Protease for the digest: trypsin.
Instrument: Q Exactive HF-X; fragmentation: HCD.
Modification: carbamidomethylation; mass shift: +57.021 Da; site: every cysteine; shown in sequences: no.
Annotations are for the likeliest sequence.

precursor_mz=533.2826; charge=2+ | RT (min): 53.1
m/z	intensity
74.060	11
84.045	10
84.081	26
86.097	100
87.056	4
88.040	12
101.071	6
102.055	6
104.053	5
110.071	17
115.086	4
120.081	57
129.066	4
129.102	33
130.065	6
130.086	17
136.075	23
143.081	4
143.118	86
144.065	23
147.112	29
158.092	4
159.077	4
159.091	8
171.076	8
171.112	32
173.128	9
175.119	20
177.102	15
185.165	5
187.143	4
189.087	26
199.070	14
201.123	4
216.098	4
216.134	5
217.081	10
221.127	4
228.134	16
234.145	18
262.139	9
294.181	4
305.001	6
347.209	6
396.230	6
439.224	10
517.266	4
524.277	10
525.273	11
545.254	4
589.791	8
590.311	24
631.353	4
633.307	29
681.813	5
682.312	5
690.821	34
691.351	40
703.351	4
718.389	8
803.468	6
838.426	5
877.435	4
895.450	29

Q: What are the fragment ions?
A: imm(T) at 74.060; imm(K-NH3) at 84.081; imm(L/I) at 86.097; imm(D) at 88.040; imm(F) at 120.081; y1-H2O+ at 129.102; y1-NH3+ at 130.086; a2+ at 143.118; y1+ at 147.112; internal-TG at 159.077; b2+ at 171.112; internal-TGG at 216.098; b3+ at 228.134; y2+ at 262.139; y9-H2O++ at 439.224; parent-H2O++ at 524.277; y6+ at 590.311; y8+ at 838.426; y9-H2O+ at 877.435; y9+ at 895.450

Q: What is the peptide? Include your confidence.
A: GLGFTGGTLDK, secure, 99%

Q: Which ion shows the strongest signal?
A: It is imm(L/I) at m/z 86.097: the immonium ion of leucine or isoleucine.